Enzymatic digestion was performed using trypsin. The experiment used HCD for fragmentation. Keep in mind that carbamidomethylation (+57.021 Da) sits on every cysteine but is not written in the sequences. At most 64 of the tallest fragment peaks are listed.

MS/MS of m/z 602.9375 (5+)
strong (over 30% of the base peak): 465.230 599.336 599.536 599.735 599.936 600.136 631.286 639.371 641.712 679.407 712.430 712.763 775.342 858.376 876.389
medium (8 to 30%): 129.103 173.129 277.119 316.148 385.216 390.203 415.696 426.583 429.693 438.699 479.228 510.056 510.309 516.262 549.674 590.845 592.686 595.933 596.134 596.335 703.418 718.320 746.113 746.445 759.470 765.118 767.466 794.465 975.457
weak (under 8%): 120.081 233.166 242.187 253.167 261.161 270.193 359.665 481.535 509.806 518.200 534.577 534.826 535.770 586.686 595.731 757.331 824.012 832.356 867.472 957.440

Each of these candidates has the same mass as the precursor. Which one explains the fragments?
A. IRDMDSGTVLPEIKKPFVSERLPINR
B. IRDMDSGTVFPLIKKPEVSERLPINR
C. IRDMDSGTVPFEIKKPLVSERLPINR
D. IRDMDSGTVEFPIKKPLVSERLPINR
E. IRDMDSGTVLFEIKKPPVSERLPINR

IRDMDSGTVLFEIKKPPVSERLPINR (E).

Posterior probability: 99%
Identified fragments: imm F = 120.081, int LF-CO = 233.166, int IK = 242.187, b2-NH3 = 253.167, int LF = 261.161, b2 = 270.193, int FE = 277.119, b5^2 = 316.148, b6^2 = 359.665, b3 = 385.216, int LFE = 390.203, y11^3 = 426.583, b8-H2O^2 = 429.693, b8^2 = 438.699, b9-H2O^2 = 479.228, b4 = 516.262, int RDMD = 518.200, b10-H2O^2 = 535.770, y14^3 = 549.674, y10^2 = 590.845, y15^3 = 592.686, prec-H2O^5 = 599.336, prec-NH3^5 = 599.536, prec-NH3^5 isotope = 599.735, prec-NH3^5 2nd isotope = 599.936, prec-NH3^5 3rd isotope = 600.136, b5 = 631.286, y11^2 = 639.371, y16^3 = 641.712, y17^3 = 679.407, y12^2 = 703.418, y18^3 = 712.430, y18^3 isotope = 712.763, b6 = 718.320, y19^3 = 746.113, y19^3 isotope = 746.445, b7-H2O = 757.331, y20^3 = 765.118, y13^2 = 767.466, b7 = 775.342, y14^2 = 824.012, b8-H2O = 858.376, b15^2 = 867.472, b8 = 876.389, b9-H2O = 957.440, b9 = 975.457